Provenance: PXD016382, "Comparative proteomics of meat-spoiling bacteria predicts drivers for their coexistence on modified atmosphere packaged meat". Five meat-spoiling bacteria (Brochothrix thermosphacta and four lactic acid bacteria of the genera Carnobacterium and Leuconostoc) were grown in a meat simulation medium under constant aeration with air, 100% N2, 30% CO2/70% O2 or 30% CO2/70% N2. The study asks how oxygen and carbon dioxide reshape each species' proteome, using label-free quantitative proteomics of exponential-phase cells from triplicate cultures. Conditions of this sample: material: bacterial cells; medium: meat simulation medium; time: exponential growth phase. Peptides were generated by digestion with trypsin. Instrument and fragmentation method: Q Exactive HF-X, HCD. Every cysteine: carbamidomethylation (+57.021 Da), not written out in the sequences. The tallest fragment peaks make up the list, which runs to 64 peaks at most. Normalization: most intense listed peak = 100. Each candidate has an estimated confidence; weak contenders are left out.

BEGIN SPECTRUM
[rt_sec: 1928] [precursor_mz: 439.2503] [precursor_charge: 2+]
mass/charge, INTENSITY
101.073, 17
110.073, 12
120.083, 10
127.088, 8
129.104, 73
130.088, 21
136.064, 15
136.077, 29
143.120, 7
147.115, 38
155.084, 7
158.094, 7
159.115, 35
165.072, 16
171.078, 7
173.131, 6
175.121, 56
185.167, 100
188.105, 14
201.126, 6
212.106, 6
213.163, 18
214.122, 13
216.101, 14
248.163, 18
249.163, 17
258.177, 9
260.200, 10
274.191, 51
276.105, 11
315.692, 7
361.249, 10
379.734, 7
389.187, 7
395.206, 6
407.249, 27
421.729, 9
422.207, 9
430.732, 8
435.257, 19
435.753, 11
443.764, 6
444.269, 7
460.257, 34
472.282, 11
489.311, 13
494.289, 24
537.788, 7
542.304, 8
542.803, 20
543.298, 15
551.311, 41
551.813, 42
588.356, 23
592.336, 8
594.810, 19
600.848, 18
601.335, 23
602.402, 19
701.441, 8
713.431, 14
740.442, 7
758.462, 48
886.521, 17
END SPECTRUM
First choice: M(ox)QIQLTK [fairly high]
Molecular formula: C37H68N10O12S
Precursor mass error: +13.8 ppm
Share of listed intensity explained: 23%
Backbone bonds with an ion: 5 of 6
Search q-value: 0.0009
Protein: Diaminopimelate epimerase (dapF, A0AAW9K2Y6)
Location: 1-7
Fragment annotation:
- y1-H2O, 129.104
- y1, 147.115
- precursor-CH4SO++, 407.249
- y1-NH3, 130.088
- y2, 248.163
- imm. Q, 101.073
- y6-NH3, 713.431
- y4, 489.311
- y4-NH3, 472.282
- b2, 276.105
- y3, 361.249
- precursor-NH3++, 430.732
- b3, 389.187
- b2-CH4SO, 212.106